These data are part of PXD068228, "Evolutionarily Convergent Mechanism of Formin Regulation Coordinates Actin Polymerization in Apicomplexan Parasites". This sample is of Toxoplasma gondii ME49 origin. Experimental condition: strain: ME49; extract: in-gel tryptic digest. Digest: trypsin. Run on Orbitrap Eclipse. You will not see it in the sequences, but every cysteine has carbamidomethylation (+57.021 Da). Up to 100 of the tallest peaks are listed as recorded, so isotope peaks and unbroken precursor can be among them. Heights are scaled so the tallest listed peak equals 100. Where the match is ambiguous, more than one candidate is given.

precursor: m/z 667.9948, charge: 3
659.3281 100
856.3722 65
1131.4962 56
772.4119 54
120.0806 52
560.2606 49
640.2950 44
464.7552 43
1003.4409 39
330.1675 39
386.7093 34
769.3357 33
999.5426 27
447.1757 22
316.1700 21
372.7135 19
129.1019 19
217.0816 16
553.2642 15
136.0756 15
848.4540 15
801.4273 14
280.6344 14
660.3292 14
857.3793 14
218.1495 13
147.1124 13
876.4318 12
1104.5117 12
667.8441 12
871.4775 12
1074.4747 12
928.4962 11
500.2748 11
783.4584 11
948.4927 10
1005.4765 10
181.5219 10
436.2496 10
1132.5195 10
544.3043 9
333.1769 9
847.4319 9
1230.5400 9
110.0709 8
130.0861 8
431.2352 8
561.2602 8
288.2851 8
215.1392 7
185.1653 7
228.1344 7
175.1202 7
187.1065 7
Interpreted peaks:
147.11,y(1)
218.15,y(2)
333.18,y(3)
553.26,y(5)
640.30,y(6)
769.34,y(7)
856.37,y(8)
1003.44,y(9)
1074.47,y(10)
1131.50,y(11)
447.18,b(4)
560.26,b(5)
280.63,b(5)^2
659.33,b(6)
330.17,b(6)^2
772.41,b(7)
386.71,b(7)^2
871.48,b(8)
436.25,b(8)^2
928.50,b(9)
464.76,b(9)^2
999.54,b(10)
500.27,b(10)^2
129.10,y(1)-H2O
130.09,y(1)-NH3
217.08,internal SE
228.13,internal VGA
110.07,H immonium
120.08,F immonium
136.08,Y immonium
561.26,b(5)+i
660.33,b(6)+i
857.38,y(8)+i
Peptide: DHGHLVIVGAFSESGYDAK
Certainty: 0.99
PTMs: none | Monoisotopic mass: 2000.9592 Da | Explained intensity: 80% | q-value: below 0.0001 | Source protein: protein disulfide-isomerase (TGME49_224060, A0A125YVC1) | Location: 214-232 | Neutral mass: 2000.963 Da | Stretches of unproven order: D1-H4, G15-Y16